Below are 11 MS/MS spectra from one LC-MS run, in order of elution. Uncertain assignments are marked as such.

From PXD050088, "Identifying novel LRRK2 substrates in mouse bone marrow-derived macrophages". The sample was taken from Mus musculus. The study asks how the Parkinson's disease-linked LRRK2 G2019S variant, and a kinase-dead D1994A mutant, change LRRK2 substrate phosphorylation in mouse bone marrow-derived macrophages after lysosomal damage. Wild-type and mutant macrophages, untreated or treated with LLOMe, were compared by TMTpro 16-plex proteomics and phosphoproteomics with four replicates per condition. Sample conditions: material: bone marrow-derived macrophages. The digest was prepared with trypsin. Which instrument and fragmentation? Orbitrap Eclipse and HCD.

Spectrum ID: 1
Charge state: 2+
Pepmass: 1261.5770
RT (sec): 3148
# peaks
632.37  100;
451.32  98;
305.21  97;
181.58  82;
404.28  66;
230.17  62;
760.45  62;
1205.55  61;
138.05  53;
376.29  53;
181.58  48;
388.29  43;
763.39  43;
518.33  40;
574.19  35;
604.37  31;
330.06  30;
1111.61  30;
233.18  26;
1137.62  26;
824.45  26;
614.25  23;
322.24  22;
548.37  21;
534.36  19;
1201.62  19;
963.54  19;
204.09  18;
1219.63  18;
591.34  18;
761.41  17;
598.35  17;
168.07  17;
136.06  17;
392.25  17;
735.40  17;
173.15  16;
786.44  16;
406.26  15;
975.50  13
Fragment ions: 305.21 = intact tag | 376.29 = a1 | 404.28 = b1 | 451.32 = y1 | 518.33 = b2 | 534.36 = y2-CH4SO | 574.19 = int. PGGC[Carbamidomethyl]SD | 598.35 = y2 | 604.37 = a3 | 632.37 = b3 | 760.45 = y4-CH4SO | 786.44 = b5 | 824.45 = y4 | 1205.55 = b9 | 1219.63 = y8-H3PO4
Leading candidate: [TMTpro]-VNNPGGC[Carbamidomethyl]SDPQTS[Phospho]PEM[Oxidation]K[TMTpro]
ID confidence: 90%
Other candidates: [TMTpro]-VNNPGGC[Carbamidomethyl]SDPQT[Phospho]SPEM[Oxidation]K[TMTpro] [10%]
Matched intensity: 51% | Stretches of unproven order: P4-G5, G6-D9, P10-S13, P14-E15

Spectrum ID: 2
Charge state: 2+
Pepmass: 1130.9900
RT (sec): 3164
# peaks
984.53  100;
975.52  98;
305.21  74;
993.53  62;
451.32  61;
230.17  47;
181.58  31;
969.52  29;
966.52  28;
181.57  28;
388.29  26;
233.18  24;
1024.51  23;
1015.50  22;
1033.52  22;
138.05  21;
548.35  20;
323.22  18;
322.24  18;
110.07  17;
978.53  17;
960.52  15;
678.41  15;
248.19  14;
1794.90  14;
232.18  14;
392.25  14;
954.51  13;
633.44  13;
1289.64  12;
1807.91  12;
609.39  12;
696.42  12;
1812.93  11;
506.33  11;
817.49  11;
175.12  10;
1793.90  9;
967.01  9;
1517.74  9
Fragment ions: 305.21 = intact tag | 392.25 = b1 | 451.32 = y1 | 548.35 = b2 | 609.39 = y3 | 633.44 = a3 | 678.41 = y4-H2O | 696.42 = y4 | 817.49 = b5-H3PO4
Leading candidate: [TMTpro]-SRLSS[Phospho]SS[Phospho]S[Phospho]NDSGTK[TMTpro]
ID confidence: 10%
Other candidates: [TMTpro]-SRLSS[Phospho]S[Phospho]S[Phospho]SNDSGTK[TMTpro] [5%]; [TMTpro]-SRLS[Phospho]SSS[Phospho]S[Phospho]NDSGTK[TMTpro] [5%]; [TMTpro]-SRLSS[Phospho]S[Phospho]SS[Phospho]NDSGTK[TMTpro] [5%]; something unlisted [75%]

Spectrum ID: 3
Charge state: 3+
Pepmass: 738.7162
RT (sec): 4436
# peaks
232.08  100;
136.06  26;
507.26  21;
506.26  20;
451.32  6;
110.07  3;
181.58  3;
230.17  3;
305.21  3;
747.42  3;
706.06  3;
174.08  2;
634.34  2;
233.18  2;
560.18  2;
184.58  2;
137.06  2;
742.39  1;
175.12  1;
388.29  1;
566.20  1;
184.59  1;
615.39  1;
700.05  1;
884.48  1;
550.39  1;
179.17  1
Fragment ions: 110.07 = imm. H | 305.21 = intact tag | 451.32 = y1 | 550.39 = y2 | 634.34 = b3 | 747.42 = b4 | 884.48 = b5
Leading candidate: [TMTpro]-EEAIHPSLGEES[Phospho]VK[TMTpro] at M+1
ID confidence: 60%
Other candidates: [TMTpro]-EEAIHPS[Phospho]LGEESVK[TMTpro] at M+1 [30%]

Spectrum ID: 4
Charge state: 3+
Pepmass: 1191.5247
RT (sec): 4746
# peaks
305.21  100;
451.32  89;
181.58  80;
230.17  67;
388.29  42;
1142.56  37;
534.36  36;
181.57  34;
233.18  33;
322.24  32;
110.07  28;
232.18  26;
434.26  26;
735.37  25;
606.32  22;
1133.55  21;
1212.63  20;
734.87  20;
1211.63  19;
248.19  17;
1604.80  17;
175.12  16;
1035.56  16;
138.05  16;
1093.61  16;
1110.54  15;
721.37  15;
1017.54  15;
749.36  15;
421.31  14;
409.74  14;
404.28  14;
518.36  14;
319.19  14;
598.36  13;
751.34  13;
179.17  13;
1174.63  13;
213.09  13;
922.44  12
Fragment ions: 110.07 = imm. H | 305.21 = intact tag | 451.32 = y1 | 534.36 = y2-CH4SO | 598.36 = y2 | 606.32 = b8^2 | 734.87 = b10^2 | 735.37 = b10^2 iso1 | 922.44 = b13^2 | 1211.63 = b8 | 1212.63 = b8 iso1
Leading candidate: [TMTpro]-SRSFQVSDEQYPDATDEDLT[Phospho]S[Phospho]HM[Oxidation]K[TMTpro] at M+2
ID confidence: 25%
Other candidates: [TMTpro]-SRSFQVSDEQYPDAT[Phospho]DEDLTS[Phospho]HM[Oxidation]K[TMTpro] at M+2 [20%]; [TMTpro]-SRSFQVSDEQYPDAT[Phospho]DEDLT[Phospho]SHM[Oxidation]K[TMTpro] at M+2 [10%]; something unlisted [45%]

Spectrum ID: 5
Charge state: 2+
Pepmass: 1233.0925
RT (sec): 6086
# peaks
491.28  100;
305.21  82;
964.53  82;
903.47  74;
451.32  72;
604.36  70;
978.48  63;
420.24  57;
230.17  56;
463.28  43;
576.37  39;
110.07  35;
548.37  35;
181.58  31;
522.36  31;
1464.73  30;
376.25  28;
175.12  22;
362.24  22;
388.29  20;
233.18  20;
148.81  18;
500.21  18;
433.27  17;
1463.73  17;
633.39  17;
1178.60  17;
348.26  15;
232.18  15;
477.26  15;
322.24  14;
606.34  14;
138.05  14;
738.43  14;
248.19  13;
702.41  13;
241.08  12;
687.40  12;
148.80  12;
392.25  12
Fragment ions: 305.21 = intact tag | 362.24 = b1 | 451.32 = y1 | 463.28 = a2 | 491.28 = b2 | 522.36 = y2 | 576.37 = a3 | 604.36 = b3 | 633.39 = y3-H2O | 738.43 = y4 | 903.47 = b6 | 964.53 = y6 | 1463.73 = y11-H3PO4 | 1464.73 = y11-H3PO4 iso1
Leading candidate: [TMTpro]-GELPSDPAFS[Phospho]DPESEAK[TMTpro] at M+1
ID confidence: 99%
Matched intensity: 54% | Stretches of unproven order: P4-D6, P7-D11, P12-E13, S14-E15

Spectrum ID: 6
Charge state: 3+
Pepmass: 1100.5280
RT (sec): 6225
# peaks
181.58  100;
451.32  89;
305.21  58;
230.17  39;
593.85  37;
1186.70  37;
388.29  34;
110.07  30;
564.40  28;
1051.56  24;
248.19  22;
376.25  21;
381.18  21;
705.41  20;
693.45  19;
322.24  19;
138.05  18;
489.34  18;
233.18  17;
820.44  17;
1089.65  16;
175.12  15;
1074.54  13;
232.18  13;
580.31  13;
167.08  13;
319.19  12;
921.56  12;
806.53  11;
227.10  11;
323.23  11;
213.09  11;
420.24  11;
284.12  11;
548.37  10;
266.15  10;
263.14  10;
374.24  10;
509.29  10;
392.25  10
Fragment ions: 266.15 = int. PPA | 284.12 = int. PAD | 305.21 = intact tag | 376.25 = b1 | 381.18 = int. PPAD | 451.32 = y1 | 489.34 = b2 | 548.37 = a3 | 564.40 = y2 | 593.85 = y8^2 | 693.45 = y3 | 705.41 = b4 | 806.53 = y4 | 820.44 = b5 | 921.56 = y5 | 1074.54 = b8-H3PO4 | 1089.65 = y7 | 1186.70 = y8
Leading candidate: [TMTpro]-ALSEDS[Phospho]GQTSDSSTSSTSPPADIELK[TMTpro] at M+1
ID confidence: 80%
Other candidates: something unlisted [20%]

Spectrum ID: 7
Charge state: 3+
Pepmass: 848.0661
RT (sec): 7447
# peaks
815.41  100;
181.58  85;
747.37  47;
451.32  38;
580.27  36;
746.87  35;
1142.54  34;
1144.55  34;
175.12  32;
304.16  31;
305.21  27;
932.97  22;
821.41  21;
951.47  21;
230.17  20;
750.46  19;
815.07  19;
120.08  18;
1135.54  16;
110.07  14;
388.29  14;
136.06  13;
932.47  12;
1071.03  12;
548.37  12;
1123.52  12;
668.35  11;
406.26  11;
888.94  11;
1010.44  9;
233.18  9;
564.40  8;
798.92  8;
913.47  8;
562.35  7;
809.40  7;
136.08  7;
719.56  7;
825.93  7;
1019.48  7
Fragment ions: 120.08 = imm. F | 175.12 = y1 | 304.16 = y2 | 305.21 = intact tag | 406.26 = b1 | 580.27 = y4 | 668.35 = b3 | 746.87 = y12^2 | 747.37 = y12^2 iso1 | 815.07 = parent-H3PO4^3 | 815.41 = parent-H3PO4^3 iso1 | 932.47 = b14-H3PO4^2 | 932.97 = b14-H3PO4^2 iso1 | 951.47 = b6-H3PO4 | 1010.44 = y8 | 1019.48 = y17-H3PO4^2 | 1123.52 = y9
Leading candidate: [TMTpro]-TFDS[Phospho]VDNRVLSEVDFEER at M+1
ID confidence: 90%
Matched intensity: 52% | Stretches of unproven order: F2-D3, S4-D6, N7-V9, S11-D14, F15-E16

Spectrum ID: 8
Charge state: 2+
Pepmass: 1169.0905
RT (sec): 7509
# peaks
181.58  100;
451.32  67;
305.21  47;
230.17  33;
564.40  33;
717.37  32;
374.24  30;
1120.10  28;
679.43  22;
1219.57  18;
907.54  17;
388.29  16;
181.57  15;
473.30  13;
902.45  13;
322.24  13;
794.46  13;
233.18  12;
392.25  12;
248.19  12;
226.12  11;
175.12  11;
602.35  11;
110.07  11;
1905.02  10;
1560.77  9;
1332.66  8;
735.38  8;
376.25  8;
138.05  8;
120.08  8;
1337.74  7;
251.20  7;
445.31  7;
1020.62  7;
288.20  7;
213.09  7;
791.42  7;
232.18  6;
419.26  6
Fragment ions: 305.21 = intact tag | 392.25 = b1 | 451.32 = y1 | 473.30 = b2-H2O | 564.40 = y2 | 602.35 = b3-H2O | 679.43 = y3 | 717.37 = b4-H2O | 735.38 = b4 | 794.46 = y4 | 902.45 = b6-H2O | 907.54 = y5 | 1020.62 = y6 | 1120.10 = parent-H3PO4^2 | 1219.57 = b9-H3PO4 | 1332.66 = b10-H3PO4 | 1560.77 = b12-H3PO4
Leading candidate: [TMTpro]-SVEN[Deamidated]GQS[Phospho]TEILDDLK[TMTpro]
ID confidence: 90%
Matched intensity: 51% | Stretches of unproven order: V2-N4, G5-E9

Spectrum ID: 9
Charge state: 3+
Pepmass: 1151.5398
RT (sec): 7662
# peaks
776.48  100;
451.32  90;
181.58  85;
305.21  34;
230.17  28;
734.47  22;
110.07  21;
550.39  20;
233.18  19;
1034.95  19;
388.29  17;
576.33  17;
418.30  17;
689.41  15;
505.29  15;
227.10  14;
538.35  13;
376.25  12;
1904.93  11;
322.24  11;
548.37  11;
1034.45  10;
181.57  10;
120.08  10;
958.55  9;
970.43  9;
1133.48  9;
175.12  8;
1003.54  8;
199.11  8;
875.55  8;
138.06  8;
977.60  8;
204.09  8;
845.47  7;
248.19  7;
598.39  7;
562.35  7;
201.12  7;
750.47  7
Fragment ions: 110.07 = imm. H | 199.11 = int. PE-CO | 201.12 = int. SL | 227.10 = int. PE | 305.21 = intact tag | 376.25 = b1 | 451.32 = y1 | 505.29 = b2 | 550.39 = y2 | 576.33 = b3 | 689.41 = b4 | 776.48 = y4 | 845.47 = b6-H3PO4 | 875.55 = y5 | 958.55 = b7-H3PO4 | 1133.48 = b18-NH3^2
Leading candidate: [TMTpro]-AEALS[Phospho]SLHGDDQDSEDEVLT[Phospho]VPEVK[TMTpro] at M+1
ID confidence: 20%
Other candidates: [TMTpro]-AEALSS[Phospho]LHGDDQDSEDEVLT[Phospho]VPEVK[TMTpro] at M+1 [20%]; [TMTpro]-AEALS[Phospho]SLHGDDQDS[Phospho]EDEVLTVPEVK[TMTpro] at M+1 [20%]; [TMTpro]-AEALSS[Phospho]LHGDDQDS[Phospho]EDEVLTVPEVK[TMTpro] at M+1 [20%]; something unlisted [20%]

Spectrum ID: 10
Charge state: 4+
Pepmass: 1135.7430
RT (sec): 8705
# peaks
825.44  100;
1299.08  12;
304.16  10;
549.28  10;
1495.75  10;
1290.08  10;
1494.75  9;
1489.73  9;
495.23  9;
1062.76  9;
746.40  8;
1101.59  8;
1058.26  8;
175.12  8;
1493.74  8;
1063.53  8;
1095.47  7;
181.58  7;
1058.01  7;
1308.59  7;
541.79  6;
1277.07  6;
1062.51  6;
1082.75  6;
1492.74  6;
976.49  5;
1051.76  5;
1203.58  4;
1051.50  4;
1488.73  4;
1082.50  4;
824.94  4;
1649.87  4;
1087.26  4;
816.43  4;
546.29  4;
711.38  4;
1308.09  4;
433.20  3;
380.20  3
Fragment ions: 175.12 = y1 | 304.16 = y2 | 433.20 = y3 | 541.79 = b6^2 | 546.29 = y4 | 549.28 = b2 | 711.38 = b9^2 | 746.40 = y6 | 816.43 = b11-H2O^2 | 825.44 = b11^2 | 976.49 = y8 | 1063.53 = y9 | 1203.58 = y11-H3PO4 | 1299.08 = b19-NH3^2 | 1649.87 = b11
Leading candidate: [TMTpro]-EDITYRLPELDPRGS[Phospho]DEENLDS[Phospho]ETS[Phospho]ASTESLLEER
ID confidence: 35%
Other candidates: [TMTpro]-EDITYRLPELDPRGSDEENLDS[Phospho]ET[Phospho]S[Phospho]ASTESLLEER [20%]; [TMTpro]-EDITYRLPELDPRGS[Phospho]DEENLDSET[Phospho]S[Phospho]ASTESLLEER [20%]; something unlisted [25%]

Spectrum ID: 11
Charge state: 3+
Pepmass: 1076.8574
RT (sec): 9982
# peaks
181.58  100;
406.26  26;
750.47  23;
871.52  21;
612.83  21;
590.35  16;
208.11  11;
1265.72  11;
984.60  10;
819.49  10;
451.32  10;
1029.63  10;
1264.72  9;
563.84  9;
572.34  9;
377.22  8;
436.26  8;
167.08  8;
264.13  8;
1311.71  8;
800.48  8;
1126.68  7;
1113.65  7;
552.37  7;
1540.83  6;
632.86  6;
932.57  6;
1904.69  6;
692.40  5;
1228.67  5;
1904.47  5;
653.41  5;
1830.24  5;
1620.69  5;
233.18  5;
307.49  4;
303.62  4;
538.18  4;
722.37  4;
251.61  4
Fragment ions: 406.26 = b1 | 451.32 = y1 | 552.37 = y2 | 563.84 = y8-H3PO4^2 | 572.34 = b3-H2O | 590.35 = b3 | 612.83 = y8^2 | 653.41 = y3 | 750.47 = y4 | 800.48 = b5 | 819.49 = y5-H3PO4 | 871.52 = b6 | 932.57 = y6-H3PO4 | 984.60 = b7 | 1029.63 = y7-H3PO4 | 1113.65 = b8 | 1126.68 = y8-H3PO4 | 1228.67 = b9 | 1311.71 = b10-H3PO4
Leading candidate: [TMTpro]-TPSPLALEDT[Phospho]VELSS[Phospho]PPLS[Phospho]PTTK[TMTpro]
ID confidence: 50%
Other candidates: [TMTpro]-TPSPLALEDTVELS[Phospho]S[Phospho]PPLS[Phospho]PTTK[TMTpro] [40%]; [TMTpro]-TPSPLALEDT[Phospho]VELS[Phospho]SPPLS[Phospho]PTTK[TMTpro] [10%]